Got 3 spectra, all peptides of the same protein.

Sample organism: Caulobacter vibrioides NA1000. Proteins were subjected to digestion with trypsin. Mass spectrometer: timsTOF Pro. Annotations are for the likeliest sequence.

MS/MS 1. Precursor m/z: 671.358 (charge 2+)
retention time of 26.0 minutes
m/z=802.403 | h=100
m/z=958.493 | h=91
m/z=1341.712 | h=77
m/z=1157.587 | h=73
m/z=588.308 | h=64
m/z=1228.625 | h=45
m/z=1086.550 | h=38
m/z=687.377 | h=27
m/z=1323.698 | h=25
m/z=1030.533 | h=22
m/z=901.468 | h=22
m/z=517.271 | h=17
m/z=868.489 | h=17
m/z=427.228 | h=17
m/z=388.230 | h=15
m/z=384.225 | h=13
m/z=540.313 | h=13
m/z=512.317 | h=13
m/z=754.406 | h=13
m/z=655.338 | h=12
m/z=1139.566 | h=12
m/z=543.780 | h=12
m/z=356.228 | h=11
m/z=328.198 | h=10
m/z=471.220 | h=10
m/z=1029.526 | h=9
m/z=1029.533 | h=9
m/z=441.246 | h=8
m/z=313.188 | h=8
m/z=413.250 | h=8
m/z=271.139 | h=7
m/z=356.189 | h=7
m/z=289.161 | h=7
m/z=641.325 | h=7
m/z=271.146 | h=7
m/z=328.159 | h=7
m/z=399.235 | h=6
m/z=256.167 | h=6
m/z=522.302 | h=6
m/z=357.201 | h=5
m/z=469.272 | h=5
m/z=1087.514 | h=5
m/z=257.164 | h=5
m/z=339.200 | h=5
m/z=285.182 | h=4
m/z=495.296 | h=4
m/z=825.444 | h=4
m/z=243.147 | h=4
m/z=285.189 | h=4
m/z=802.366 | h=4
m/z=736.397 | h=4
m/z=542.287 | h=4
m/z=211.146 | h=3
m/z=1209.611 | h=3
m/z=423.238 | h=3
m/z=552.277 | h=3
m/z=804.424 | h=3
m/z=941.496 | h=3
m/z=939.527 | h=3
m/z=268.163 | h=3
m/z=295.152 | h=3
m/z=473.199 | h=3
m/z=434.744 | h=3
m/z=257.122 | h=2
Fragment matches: 802.403 y7; 958.493 y9; 1341.712 precursor; 1157.587 y12; 588.308 y5; 1228.625 y13; 1086.550 y11; 687.377 y6; 901.468 y8; 517.271 y4; 388.230 y3; 384.225 b5; 540.313 b7; 512.317 a7; 754.406 b9; 655.338 b8; 543.780 y11++; 356.228 a5; 1029.533 y10; 441.246 b6; 313.188 b4; 413.250 a6; 271.139 int AAGA; 289.161 y2; 256.167 b3; 522.302 b7-H2O; 825.444 b10; 285.189 a4; 736.397 b9-H2O; 423.238 b6-H2O; 257.122 int AGAG
ID: IAAGAGVDVAEVNR
How sure: high, 99%
Not ruled out: none in contention

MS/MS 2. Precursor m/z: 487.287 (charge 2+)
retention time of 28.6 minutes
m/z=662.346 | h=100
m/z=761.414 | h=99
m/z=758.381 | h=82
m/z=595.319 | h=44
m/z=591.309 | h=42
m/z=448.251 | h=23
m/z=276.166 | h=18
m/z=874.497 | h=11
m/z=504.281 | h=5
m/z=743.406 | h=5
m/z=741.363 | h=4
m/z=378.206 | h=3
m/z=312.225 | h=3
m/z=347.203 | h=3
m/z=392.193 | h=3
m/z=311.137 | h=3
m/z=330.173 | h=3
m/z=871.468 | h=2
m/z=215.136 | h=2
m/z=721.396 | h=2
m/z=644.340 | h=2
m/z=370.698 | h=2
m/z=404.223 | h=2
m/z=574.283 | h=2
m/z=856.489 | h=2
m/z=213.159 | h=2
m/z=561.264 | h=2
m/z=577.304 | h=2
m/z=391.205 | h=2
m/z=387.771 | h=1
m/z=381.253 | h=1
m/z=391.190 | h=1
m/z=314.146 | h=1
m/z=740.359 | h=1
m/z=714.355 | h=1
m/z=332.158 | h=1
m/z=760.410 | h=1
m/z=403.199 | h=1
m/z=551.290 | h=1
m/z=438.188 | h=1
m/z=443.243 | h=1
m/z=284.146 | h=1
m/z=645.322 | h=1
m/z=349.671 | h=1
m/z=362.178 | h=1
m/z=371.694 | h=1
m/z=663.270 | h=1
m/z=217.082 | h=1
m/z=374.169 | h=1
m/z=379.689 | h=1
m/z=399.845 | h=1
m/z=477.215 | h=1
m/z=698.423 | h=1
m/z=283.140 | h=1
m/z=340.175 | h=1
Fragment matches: 662.346 y6; 761.414 y7; 591.309 y5; 276.166 y2; 874.497 y8; 504.281 y4; 743.406 y7-H2O; 312.225 b3; 644.340 y6-H2O; 574.283 y5-NH3; 856.489 y8-H2O; 213.159 b2; 391.190 y3; 645.322 y6-NH3; 217.082 int DT; 374.169 y3-NH3
ID: VLVASLDTR
How sure: high, 99%
Not ruled out: none in contention
Probable second peptide in the scan: TLYFTTAR (2+, m/z 486.76): 215.136 b2; 347.203 y3; 448.251 y4; 595.319 y5; 758.381 y6; 871.468 y7

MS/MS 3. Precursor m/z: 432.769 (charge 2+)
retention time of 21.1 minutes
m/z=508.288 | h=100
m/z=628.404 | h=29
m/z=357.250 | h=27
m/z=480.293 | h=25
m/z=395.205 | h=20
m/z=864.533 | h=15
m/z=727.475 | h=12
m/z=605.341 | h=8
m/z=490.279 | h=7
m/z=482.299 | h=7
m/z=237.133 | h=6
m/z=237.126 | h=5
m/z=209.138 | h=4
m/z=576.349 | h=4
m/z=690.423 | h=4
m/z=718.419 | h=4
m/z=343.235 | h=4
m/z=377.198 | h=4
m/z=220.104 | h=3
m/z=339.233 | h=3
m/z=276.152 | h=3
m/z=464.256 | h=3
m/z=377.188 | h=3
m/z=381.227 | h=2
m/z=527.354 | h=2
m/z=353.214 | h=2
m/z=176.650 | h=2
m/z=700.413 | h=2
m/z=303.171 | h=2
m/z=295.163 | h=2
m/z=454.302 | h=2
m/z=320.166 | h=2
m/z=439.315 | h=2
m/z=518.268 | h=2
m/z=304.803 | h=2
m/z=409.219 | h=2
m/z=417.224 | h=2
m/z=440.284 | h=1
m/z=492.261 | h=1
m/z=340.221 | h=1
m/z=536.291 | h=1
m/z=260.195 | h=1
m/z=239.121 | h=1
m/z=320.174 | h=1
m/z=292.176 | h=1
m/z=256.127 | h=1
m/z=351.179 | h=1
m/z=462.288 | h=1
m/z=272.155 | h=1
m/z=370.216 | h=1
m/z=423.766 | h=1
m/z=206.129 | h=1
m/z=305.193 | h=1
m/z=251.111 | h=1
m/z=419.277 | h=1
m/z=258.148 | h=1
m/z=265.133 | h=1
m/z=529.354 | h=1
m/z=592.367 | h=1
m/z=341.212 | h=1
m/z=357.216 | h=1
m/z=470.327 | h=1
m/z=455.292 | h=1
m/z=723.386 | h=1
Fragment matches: 508.288 b5; 628.404 y6; 357.250 y3; 480.293 a5; 395.205 b4; 864.533 precursor; 727.475 y7; 605.341 b6; 490.279 b5-H2O; 237.133 b2; 209.138 a2; 718.419 b7; 377.198 b4-H2O; 527.354 y5; 700.413 b7-H2O; 303.171 b6++; 340.221 y3-NH3; 260.195 y2; 320.174 b3-H2O; 423.766 precursor-H2O++; 470.327 y4
ID: HVTGLPIK
How sure: high, 99%
Not ruled out: none in contention

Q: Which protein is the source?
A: Signal recognition particle protein (srp, A0A0H3CCF4).

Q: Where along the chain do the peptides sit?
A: VLVASLDTR (133-141), HVTGLPIK (265-272), IAAGAGVDVAEVNR (403-416).

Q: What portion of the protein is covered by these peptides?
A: 31 of 508 residues (6%).